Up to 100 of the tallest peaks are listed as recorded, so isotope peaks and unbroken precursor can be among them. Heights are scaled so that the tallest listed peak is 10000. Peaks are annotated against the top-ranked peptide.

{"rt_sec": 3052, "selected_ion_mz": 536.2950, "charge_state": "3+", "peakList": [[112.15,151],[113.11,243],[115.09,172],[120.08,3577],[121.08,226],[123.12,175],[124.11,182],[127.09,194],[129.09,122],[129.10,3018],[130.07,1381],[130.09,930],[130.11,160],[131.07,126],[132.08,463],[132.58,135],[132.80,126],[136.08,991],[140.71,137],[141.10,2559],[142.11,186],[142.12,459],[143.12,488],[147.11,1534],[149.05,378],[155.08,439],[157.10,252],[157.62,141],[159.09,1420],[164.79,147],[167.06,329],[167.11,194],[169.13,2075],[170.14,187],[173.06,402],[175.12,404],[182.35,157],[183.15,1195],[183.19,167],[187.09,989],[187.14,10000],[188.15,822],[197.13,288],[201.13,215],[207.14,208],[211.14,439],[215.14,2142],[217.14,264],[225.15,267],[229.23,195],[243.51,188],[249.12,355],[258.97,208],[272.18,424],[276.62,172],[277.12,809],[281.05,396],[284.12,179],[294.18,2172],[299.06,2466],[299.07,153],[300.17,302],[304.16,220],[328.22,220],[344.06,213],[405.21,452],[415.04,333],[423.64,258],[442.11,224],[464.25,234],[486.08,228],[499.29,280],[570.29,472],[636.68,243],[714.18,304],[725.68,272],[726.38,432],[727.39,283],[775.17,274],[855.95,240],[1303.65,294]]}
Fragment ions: 120.08 imm. F | 121.08 imm. F iso1 | 127.09 int. GP-CO | 129.10 y_1-H2O | 130.09 y_1-NH3 | 130.11 y_1-H2O iso1 | 147.11 y_1 | 155.08 int. GP | 157.10 int. VG | 159.09 imm. W | 187.14 a_2 | 188.15 a_2 iso1 | 197.13 b_2-H2O | 215.14 b_2 | 249.12 int. FE-CO | 272.18 int. LW-CO | 277.12 int. FE | 294.18 y_2 | 300.17 int. LW | 304.16 int. GVF | 328.22 b_3 | 405.21 y_3-H2O | 570.29 y_4 | 726.38 y_6 | 727.39 y_6 iso1
Call: TILWNGPVGVFEFK
Estimated confidence: very likely
Monoisotopic mass: 1605.8555 Da; Mass error: +4.8 ppm; Explained intensity: 57%; Cleavages seen: 6 of 13; Organism: Vibrio anguillarum; Precursor neutral mass: 1605.863 Da; Order not shown by the fragments: T1-I2, W4-V8, G9-V10, F11-E12

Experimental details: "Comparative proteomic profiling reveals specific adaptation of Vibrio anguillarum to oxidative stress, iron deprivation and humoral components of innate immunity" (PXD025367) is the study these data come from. The sample was taken from Vibrio anguillarum. Cultures in LB with 2% salt (LBs20) at 25°C harvested at several OD600 values or grown in M9va with salmon serum; pellet and secretome separated, bead homogenization, TCA precipitation, trypsin digestion, nanoLC-MS/MS on Ultimate 3000 with Q Exactive. The digesting enzyme was trypsin. The mass spectrometer used was Q Exactive, with HCD as the fragmentation method.